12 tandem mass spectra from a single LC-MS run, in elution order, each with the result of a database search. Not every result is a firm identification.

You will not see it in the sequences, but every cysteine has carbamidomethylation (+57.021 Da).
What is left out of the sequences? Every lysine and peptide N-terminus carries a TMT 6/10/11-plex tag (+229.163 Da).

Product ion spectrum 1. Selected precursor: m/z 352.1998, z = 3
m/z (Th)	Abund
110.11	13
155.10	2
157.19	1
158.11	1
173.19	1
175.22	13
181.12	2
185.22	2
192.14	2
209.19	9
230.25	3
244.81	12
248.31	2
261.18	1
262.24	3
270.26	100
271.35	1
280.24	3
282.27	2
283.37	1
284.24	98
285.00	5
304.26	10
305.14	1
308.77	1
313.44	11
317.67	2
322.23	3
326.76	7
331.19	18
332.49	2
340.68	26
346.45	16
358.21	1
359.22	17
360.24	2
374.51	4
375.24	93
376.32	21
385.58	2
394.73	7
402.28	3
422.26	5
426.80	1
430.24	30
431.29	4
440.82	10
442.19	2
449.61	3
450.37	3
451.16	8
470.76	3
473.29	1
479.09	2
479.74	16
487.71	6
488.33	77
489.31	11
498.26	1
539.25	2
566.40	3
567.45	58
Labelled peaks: 175.22 = y1 +R, 304.26 = y2 +Q[Deamidated], 375.24 = y3 +A, 488.33 = y4 +I, 244.81 = y4++, 313.44 = y5++ +H, 209.19 = y5+++, 359.22 = b1 +E, 430.24 = b2 +A, 567.45 = b3 +H, 284.24 = b3++, 340.68 = b4++ +I, 440.82 = b6++ +AQ[Deamidated], 331.19 = a1, 402.28 = a2, 346.45 = precursor-H2O+++, 110.11 = H immonium, 360.24 = b1 M+1, 431.29 = b2 M+1, 489.31 = y4 M+1
Ranking:
  EAHIAQ[Deamidated]R	99%
Modified residues: deamidation on Q6; Error: +0.5 ppm

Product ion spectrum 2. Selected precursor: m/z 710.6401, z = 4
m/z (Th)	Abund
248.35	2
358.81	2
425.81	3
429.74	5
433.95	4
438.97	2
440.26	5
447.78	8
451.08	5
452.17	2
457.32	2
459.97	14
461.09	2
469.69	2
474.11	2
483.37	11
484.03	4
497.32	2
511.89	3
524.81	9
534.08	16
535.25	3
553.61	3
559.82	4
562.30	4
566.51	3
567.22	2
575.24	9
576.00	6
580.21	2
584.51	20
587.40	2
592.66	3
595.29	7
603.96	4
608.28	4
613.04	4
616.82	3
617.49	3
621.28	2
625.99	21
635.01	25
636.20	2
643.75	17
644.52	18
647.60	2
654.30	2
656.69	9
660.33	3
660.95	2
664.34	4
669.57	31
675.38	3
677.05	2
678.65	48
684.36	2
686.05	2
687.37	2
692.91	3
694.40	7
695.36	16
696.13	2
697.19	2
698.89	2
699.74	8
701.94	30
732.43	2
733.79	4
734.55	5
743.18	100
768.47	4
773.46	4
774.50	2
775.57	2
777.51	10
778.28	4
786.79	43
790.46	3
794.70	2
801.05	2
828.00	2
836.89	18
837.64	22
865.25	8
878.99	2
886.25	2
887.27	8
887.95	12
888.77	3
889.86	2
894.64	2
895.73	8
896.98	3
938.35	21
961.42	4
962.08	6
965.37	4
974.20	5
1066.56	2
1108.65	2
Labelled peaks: 790.46 = y7, 459.97 = y8++ +Q, 743.18 = y14++, 786.79 = y15++ +S, 836.89 = y16++ +T, 938.35 = y18++ +TT, 447.78 = b7++, 483.37 = b8++ +A, 534.08 = b9++ +T, 584.51 = b10++ +T, 635.01 = b11++ +T, 678.65 = b12++ +S, 669.57 = b12-H2O++, 625.99 = y18+++ or b11-H2O++, 777.51 = b14++ or y15-H2O++, 887.95 = y17++ or b17-H2O++
Ranking:
  RAPAPATATTTSPTPAAQ[Deamidated]QPPRPAPR	75%
  RAPAPATATTTSPTPAAQQ[Deamidated]PPRPAPR	15%

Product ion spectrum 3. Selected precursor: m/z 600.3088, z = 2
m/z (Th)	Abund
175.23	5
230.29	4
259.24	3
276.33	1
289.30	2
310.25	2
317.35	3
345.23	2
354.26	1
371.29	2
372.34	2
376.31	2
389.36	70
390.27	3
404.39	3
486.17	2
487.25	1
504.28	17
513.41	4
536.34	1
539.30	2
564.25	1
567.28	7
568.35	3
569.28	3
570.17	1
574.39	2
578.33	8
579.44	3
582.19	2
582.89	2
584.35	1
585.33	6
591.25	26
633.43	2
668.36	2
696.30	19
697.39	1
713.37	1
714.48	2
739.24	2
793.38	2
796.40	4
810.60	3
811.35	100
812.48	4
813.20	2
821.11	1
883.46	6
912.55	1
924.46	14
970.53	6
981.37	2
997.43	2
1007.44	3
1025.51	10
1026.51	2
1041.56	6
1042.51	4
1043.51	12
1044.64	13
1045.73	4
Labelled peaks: 175.23 = y1 +R, 389.36 = y3 +LT, 504.28 = y4 +D, 796.40 = y6 +YE, 883.46 = y7 +S, 404.39 = b2 +SS, 567.28 = b3 +Y, 696.30 = b4 +E, 811.35 = b5 +D, 924.46 = b6 +L, 1025.51 = b7 +T, 259.24 = y2-NH3, 371.29 = y3-H2O, 793.38 = b5-H2O, 1007.44 = b7-H2O, 668.36 = a4, 591.25 = precursor-H2O++, 390.27 = y3 M+1, 568.35 = b3 M+1, 697.39 = b4 M+1, 812.48 = b5 M+1, 1026.51 = b7 M+1
Ranking:
  SSYEDLTR	99%
Modified residues: only the fixed ones; Error: -0.2 ppm; Peptide ends: one end was not made by the enzyme

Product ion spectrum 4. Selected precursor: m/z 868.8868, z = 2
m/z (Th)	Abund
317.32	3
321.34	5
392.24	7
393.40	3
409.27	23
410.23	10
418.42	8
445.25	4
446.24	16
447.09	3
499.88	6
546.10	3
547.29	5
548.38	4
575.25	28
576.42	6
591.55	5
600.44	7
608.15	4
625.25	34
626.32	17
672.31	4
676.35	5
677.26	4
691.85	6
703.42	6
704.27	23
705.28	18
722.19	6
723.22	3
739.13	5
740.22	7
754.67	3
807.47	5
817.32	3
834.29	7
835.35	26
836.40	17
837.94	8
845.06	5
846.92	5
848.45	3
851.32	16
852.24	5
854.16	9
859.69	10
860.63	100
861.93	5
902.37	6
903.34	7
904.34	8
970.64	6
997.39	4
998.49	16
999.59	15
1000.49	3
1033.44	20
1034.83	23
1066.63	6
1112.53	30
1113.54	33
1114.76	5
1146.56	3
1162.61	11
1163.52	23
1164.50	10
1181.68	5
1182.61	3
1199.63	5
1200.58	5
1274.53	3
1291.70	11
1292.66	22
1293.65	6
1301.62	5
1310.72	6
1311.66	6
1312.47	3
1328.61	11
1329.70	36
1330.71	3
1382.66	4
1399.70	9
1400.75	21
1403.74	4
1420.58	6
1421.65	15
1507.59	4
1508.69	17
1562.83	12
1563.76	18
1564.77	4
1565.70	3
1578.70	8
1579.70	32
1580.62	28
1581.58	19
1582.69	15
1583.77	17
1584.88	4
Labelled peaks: 409.27 = y3 +AYR, 625.25 = y5 +SE, 902.37 = y7 +YN, 1033.44 = y8 +M, 1162.61 = y9 +E, 1291.70 = y10 +E, 1420.58 = y11 +Q[Deamidated], 317.32 = b1 +S, 446.24 = b2 +Q[Deamidated], 575.25 = b3 +E, 704.27 = b4 +E, 835.35 = b5 +M, 998.49 = b6 +Y, 1112.53 = b7 +N, 1199.63 = b8 +S, 1328.61 = b9 +E, 1399.70 = b10 +A, 392.24 = y3-NH3, 1274.53 = y10-NH3, 817.32 = b5-H2O, 547.29 = a3, 676.35 = a4, 859.69 = precursor-H2O++, 447.09 = b2 M+1, 576.42 = b3 M+1, 626.32 = y5 M+1, 836.40 = b5 M+1
Ranking:
  SQ[Deamidated]EEMYNSEAYR	90%
Modified residues: deamidation on Q2; Error: +1.6 ppm

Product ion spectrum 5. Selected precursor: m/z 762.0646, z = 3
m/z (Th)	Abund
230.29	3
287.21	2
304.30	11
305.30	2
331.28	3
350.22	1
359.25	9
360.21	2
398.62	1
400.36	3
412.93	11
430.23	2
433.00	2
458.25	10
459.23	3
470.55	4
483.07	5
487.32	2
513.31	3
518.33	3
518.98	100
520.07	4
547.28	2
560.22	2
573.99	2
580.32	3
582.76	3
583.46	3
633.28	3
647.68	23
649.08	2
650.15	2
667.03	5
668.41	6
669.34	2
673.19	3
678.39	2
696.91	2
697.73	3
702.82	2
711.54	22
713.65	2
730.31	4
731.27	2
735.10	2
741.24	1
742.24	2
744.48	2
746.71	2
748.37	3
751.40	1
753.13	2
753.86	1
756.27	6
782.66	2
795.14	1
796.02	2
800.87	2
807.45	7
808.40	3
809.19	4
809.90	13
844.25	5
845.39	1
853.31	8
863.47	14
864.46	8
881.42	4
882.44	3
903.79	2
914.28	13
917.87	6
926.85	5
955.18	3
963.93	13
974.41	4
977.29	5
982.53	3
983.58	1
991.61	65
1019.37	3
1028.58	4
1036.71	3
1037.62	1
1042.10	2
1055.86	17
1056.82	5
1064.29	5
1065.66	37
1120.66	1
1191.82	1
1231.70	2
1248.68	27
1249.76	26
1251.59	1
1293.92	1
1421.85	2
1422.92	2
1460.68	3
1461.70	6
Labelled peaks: 304.30 = y2 +ER, 580.32 = y4 +FE, 863.47 = y7 +PVS, 991.61 = y8 +Q, 1248.68 = y11 +GAE, 1460.68 = y13 +PN[Deamidated], 914.28 = y16++ +PLR, 963.93 = y17++ +V, 359.25 = b1 +E, 458.25 = b2 +V, 668.41 = b4 +PL, 412.93 = b5++ +R, 1036.71 = b7 +PN[Deamidated], 518.98 = b7++, 647.68 = b10++ +GAE, 711.54 = b11++ +Q, 809.90 = b13++ +PV, 853.31 = b14++ +S, 1055.86 = b17++ +FEE, 287.21 = y2-NH3, 748.37 = y6-H2O, 807.45 = b5-NH3, 331.28 = a1, 430.23 = a2, 1065.66 = a8, 756.27 = precursor-H2O+++, 360.21 = b1 M+1, 459.23 = b2 M+1, 669.34 = b4 M+1, 808.40 = b5-NH3 M+1, 864.46 = y7 M+1, 1037.62 = b7 M+1, 1249.76 = y11 M+1
Ranking:
  EVPLRPN[Deamidated]GAEQPVSFEER	90%
Modified residues: deamidation on N7; Error: +0.9 ppm

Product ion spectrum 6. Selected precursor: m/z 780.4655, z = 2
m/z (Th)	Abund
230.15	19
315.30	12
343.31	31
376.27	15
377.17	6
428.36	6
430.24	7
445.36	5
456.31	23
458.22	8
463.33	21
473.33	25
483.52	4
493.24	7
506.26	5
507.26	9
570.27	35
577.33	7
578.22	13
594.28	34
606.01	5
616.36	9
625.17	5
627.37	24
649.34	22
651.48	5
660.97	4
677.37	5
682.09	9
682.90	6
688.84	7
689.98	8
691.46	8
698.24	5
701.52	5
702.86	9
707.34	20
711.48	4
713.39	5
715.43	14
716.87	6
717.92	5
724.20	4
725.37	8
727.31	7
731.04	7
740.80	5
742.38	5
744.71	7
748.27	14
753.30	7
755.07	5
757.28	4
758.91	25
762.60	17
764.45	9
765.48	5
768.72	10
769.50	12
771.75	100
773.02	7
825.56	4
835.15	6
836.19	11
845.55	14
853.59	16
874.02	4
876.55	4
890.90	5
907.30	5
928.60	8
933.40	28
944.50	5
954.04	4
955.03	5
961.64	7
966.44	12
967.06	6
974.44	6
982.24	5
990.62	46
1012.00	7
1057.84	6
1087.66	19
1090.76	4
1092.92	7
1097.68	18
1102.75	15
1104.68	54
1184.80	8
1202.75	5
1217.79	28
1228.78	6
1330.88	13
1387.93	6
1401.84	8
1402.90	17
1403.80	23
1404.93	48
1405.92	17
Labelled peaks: 376.27 = y1 +K, 463.33 = y2 +S, 594.28 = y3 +M, 707.34 = y4 +I, 933.40 = y6 +PE, 990.62 = y7 +G, 1104.68 = y8 +N, 1217.79 = y9 +I, 343.31 = b1 +L, 456.31 = b2 +I, 570.27 = b3 +N, 627.37 = b4 +G, 853.59 = b6 +PE, 966.44 = b7 +I, 1097.68 = b8 +M, 1184.80 = b9 +S, 445.36 = y2-H2O, 577.33 = y3-NH3, 1087.66 = y8-NH3, 315.30 = a1, 428.36 = a2, 825.56 = a6, 771.75 = precursor-H2O++
Ranking:
  LINGPEIMSK	99%
Modified residues: only the fixed ones; Error: +0.4 ppm; Peptide ends: one end was not made by the enzyme

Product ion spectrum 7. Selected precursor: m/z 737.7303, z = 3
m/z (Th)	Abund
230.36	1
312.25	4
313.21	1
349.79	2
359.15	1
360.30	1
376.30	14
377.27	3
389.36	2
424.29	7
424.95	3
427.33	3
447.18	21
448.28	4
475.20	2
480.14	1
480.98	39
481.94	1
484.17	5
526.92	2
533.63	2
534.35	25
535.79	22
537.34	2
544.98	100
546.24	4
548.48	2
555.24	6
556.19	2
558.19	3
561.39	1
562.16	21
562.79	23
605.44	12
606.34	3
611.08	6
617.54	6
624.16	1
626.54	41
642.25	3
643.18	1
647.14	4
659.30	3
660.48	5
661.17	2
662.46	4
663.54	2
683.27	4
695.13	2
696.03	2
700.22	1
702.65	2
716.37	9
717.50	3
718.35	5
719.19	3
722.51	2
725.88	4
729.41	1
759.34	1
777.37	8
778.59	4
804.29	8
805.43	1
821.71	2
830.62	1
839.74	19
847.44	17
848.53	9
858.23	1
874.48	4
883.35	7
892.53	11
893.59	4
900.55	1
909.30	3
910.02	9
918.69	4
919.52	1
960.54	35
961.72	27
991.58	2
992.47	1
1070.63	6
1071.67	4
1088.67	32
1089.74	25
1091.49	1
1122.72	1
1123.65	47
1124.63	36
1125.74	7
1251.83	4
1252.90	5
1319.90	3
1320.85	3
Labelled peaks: 376.30 = y1 +K, 534.35 = y3 +SA, 605.44 = y4 +A, 662.46 = y5 +G, 892.53 = y7 +DN[Deamidated], 1088.67 = y9 +PV, 544.98 = y9++, 626.54 = y10++ +Y, 659.30 = b5, 716.37 = b6 +G, 847.44 = b7 +M, 960.54 = b8 +I, 480.98 = b8++, 1123.65 = b9 +Y, 562.79 = b9++, 660.48 = b11++ +PV, 839.74 = b15++, 535.79 = y9-H2O++, 427.33 = b3-H2O, 447.18 = y2 or y7++, 777.37 = y6 or y13++, 377.27 = y1 M+1, 606.34 = y4 M+1, 663.54 = y5 M+1, 717.50 = b6 M+1, 848.53 = b7 M+1, 893.59 = y7 M+1, 961.72 = b8 M+1, 1089.74 = y9 M+1, 1124.63 = b9 M+1
Ranking:
  ASGITGMIYPVDN[Deamidated]GASAK	98%
Modified residues: deamidation on N13; Error: +1.4 ppm

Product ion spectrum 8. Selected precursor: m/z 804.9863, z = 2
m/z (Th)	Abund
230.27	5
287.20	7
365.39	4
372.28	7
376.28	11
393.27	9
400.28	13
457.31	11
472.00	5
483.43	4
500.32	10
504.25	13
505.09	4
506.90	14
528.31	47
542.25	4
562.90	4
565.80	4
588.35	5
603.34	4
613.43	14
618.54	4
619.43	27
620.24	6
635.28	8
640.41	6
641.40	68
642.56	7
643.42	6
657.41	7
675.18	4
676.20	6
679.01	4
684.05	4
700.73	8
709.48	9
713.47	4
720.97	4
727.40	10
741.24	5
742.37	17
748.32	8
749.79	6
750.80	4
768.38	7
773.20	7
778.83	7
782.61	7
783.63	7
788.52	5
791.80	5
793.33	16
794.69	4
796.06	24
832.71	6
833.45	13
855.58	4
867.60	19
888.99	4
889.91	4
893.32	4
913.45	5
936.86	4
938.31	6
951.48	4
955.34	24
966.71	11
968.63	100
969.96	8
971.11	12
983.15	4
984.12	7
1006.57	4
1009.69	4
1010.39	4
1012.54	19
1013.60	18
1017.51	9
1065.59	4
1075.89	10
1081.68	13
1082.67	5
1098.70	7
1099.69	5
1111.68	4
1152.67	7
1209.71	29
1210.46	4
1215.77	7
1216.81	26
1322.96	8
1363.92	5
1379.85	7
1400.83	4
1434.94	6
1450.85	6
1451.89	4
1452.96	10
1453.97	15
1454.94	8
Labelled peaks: 643.42 = y6, 742.37 = y7 +V, 968.63 = y9 +PE, 1081.68 = y10 +I, 1152.67 = y11 +A, 1209.71 = y12 +G, 287.20 = b1 +G, 400.28 = b2 +I, 457.31 = b3 +G, 528.31 = b4 +A, 641.40 = b5 +I, 867.60 = b7 +PE, 966.71 = b8 +V, 1065.59 = b9 +V, 1363.92 = b12 +LNA, 1434.94 = b13 +A, 372.28 = a2, 500.32 = a4, 613.43 = a5, 796.06 = precursor-H2O++, 642.56 = b5 M+1, 1082.67 = y10 M+1
Ranking:
  GIGAIPEVVLNAAR	99%
Modified residues: only the fixed ones; Error: +1.2 ppm; Peptide ends: one end was not made by the enzyme

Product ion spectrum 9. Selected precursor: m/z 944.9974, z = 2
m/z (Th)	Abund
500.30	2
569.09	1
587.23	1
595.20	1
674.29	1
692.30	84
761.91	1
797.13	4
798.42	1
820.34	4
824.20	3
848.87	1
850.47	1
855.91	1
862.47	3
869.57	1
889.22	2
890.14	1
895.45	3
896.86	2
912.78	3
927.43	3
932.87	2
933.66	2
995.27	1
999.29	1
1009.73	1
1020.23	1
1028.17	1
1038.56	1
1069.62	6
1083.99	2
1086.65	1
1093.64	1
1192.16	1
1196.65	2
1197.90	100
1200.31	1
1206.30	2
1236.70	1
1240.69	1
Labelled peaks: 692.30 = y7, 820.34 = y8 +Q, 1069.62 = b8
Ranking:
  QILVDAEAQPPSAFSS	90%
Modified residues: only the fixed ones; Error: +1.1 ppm; Peptide ends: one end was not made by the enzyme

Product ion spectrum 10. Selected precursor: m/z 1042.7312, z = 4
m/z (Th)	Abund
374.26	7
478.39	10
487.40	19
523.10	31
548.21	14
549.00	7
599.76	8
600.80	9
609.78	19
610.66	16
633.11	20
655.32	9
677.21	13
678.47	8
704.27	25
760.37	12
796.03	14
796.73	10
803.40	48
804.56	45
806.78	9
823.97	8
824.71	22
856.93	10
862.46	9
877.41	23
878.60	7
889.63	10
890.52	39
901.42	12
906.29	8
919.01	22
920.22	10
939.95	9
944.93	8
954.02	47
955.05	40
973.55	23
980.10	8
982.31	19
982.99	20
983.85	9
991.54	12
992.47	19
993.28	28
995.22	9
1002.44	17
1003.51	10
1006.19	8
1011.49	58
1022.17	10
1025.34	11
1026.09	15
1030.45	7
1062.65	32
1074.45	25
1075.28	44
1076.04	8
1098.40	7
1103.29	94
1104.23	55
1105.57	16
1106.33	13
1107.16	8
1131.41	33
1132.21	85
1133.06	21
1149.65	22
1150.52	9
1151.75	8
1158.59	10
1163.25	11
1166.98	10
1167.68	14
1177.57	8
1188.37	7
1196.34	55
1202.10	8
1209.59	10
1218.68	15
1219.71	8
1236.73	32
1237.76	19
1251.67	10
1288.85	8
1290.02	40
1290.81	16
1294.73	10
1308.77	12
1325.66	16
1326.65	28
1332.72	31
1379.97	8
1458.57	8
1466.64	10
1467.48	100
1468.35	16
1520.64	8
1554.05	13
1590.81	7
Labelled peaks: none
Ranking: no peptide assigned

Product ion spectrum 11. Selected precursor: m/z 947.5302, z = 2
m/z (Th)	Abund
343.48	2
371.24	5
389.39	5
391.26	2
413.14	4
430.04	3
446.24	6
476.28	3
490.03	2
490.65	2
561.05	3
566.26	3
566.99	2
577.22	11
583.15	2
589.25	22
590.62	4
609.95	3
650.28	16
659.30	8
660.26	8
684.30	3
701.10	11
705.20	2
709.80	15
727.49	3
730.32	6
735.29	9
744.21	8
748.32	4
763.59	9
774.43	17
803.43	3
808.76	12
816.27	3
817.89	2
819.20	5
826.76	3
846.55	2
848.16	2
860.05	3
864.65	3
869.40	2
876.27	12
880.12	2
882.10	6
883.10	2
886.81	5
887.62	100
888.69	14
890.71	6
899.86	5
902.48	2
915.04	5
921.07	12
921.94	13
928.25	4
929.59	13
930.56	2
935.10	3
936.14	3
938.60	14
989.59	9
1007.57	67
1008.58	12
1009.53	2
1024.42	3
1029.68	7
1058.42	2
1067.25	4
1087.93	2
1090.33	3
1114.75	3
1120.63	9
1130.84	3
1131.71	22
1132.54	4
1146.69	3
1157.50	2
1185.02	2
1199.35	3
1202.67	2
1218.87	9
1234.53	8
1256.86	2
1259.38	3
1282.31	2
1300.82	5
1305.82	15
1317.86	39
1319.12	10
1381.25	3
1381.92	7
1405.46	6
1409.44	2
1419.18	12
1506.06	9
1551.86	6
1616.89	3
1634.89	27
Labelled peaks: 389.39 = y3 +EQL, 476.28 = y4 +S, 577.22 = y5 +T, 763.59 = y7 +SV, 1007.57 = y9 +PF, 1120.63 = y10 +L, 1234.53 = y11 +N, 1305.82 = y12 +A, 1551.86 = y14 +FV, 343.48 = b1 +L, 589.25 = b3 +FV, 774.43 = b5 +AN, 887.62 = b6 +L, 1131.71 = b8 +PF, 1218.87 = b9 +S, 1317.86 = b10 +V, 1506.06 = b12 +TS, 1634.89 = b13 +E, 371.24 = y3-H2O, 659.30 = y6-NH3, 989.59 = y9-H2O, 1114.75 = b8-NH3, 1300.82 = b10-NH3, 1616.89 = b13-H2O, 938.60 = precursor-H2O++, 888.69 = b6 M+1, 1008.58 = y9 M+1, 1132.54 = b8 M+1
Ranking:
  LFVANLPFSVTSEQL	99%
Modified residues: only the fixed ones; Error: +0.4 ppm; Peptide ends: one end was not made by the enzyme

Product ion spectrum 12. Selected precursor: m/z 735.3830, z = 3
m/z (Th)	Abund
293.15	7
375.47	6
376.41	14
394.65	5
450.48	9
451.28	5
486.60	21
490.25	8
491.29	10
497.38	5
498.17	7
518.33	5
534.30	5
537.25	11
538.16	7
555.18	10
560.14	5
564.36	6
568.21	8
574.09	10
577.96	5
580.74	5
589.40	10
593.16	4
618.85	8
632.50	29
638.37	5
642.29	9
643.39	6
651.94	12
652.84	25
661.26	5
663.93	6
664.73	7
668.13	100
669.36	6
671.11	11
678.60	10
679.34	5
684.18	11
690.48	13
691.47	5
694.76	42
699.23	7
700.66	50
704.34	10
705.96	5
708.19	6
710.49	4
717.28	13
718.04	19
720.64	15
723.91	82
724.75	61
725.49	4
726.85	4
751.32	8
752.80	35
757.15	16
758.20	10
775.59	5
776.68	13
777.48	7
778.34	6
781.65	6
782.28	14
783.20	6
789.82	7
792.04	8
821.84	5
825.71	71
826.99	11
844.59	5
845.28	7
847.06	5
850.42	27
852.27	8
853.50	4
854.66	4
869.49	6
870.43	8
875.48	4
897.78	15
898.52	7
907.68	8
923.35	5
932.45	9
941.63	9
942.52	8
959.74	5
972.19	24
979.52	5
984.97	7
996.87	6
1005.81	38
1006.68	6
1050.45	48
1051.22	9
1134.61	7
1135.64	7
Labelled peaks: 498.17 = y5, 555.18 = y6 +G, 642.29 = y7 +S, 757.15 = y8 +D, 870.43 = y9 +L, 589.40 = b3 +FVL, 690.48 = b4 +T, 1134.61 = b8, 632.50 = b9++ +E, 668.13 = b10++ +A, 782.28 = b12++ +LD, 825.71 = b13++ +S, 897.78 = b15++ +GS, 1050.45 = b18++ +SFA, 537.25 = y6-H2O, 1005.81 = b17-H2O++, 691.47 = b4 M+1, 758.20 = y8 M+1
Ranking:
  FVLTPLAYEALDSGSSFAS	90%
Modified residues: only the fixed ones; Error: +0.9 ppm; Peptide ends: one end was not made by the enzyme

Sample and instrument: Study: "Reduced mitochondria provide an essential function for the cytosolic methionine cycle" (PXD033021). The sample analysed here came from Paratrimastix pyriformis. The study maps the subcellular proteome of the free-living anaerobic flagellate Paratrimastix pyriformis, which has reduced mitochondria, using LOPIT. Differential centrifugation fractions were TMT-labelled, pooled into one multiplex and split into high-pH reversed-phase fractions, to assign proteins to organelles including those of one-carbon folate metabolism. For digestion, trypsin was used. Data were collected with CID fragmentation on Orbitrap Fusion. Low-resolution MS/MS; allow 0.5 m/z on fragment masses.